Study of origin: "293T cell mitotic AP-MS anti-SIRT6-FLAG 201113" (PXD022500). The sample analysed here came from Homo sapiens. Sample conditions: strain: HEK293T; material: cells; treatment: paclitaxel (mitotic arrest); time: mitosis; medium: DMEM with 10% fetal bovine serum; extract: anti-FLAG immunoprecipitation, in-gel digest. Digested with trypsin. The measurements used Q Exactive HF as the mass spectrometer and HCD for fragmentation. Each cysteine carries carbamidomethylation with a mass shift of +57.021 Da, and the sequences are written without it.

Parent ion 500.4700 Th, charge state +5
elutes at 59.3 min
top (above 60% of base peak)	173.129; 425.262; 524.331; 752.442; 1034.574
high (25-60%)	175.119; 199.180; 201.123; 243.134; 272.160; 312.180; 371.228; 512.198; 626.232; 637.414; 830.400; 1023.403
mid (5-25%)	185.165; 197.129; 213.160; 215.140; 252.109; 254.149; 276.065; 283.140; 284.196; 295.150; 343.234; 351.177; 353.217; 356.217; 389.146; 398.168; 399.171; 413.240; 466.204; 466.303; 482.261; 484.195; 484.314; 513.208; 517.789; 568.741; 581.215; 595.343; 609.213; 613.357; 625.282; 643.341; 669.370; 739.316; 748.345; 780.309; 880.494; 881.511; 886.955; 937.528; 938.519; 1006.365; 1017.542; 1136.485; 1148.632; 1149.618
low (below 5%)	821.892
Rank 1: SIAVLELICDVHNPGQDLVIHR - 99%
Modifications: only the fixed ones; Formula: C109H180N32O33S; Theoretical neutral mass: 2497.3111 Da; Error: +1.0 ppm; Bond coverage: 18 of 21; From protein: General transcription factor 3C polypeptide 4 (GTF3C4, Q9UKN8); Position in protein: 85-106; Precursor neutral mass: 2497.314 Da
Peak assignments: 173.129 (a2), 175.119 (y1), 185.165 (int. VL-CO), 201.123 (b2), 213.160 (int. VL), 215.140 (int. LE-CO), 243.134 (int. LE), 252.109 (int. HN), 254.149 (b3-H2O), 272.160 (b3), 276.065 (int. CD), 283.140 (int. PGQ), 284.196 (int. IAV), 295.150 (y2-NH3), 312.180 (y2), 343.234 (a4), 351.177 (int. VHN), 353.217 (b4-H2O), 356.217 (int. LEL), 371.228 (b4), 389.146 (int. ICD), 398.168 (int. PGQD), 413.240 (int. AVLE), 425.262 (y3), 466.204 (int. DVHN), 466.303 (b5-H2O), 484.314 (b5), 517.789 (y9^2), 524.331 (y4), 595.343 (b6-H2O), 613.357 (b6), 637.414 (y5), 643.341 (y11^2), 752.442 (y6), 821.892 (y14-NH3^2), 830.400 (y14^2), 880.494 (y7), 886.955 (y15^2), 937.528 (y8), 1017.542 (y9-NH3), 1034.574 (y9), 1148.632 (y10), 1149.618 (y20^2)